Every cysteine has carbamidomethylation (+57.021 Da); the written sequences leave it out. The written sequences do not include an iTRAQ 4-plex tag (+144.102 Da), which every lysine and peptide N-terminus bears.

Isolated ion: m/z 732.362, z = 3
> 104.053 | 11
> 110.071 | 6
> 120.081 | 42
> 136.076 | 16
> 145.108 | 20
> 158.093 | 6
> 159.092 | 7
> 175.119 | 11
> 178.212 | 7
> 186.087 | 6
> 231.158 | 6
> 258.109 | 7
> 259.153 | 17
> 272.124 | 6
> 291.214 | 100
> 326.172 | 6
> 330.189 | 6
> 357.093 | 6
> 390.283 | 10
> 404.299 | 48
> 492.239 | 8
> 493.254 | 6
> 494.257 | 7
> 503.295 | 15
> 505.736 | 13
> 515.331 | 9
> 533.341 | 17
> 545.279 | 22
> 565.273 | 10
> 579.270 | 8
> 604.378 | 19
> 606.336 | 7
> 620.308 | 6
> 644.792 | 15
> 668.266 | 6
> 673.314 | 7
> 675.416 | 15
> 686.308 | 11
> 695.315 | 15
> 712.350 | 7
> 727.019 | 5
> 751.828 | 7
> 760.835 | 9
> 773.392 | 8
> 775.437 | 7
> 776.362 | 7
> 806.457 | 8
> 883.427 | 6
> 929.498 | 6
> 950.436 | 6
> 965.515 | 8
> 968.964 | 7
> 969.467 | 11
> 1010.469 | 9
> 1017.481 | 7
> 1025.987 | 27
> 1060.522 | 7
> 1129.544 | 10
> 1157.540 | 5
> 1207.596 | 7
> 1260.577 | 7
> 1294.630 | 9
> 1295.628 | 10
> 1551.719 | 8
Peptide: no reliable match
Neutral mass: 2194.064 Da

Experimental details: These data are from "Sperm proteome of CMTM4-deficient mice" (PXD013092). The sample analysed here came from Mus musculus. Recorded for this sample: material: sperm; itraq mix: Cmtm4 knockout and wild type. Enzymatic digestion was performed using trypsin. Instrument: Q Exactive.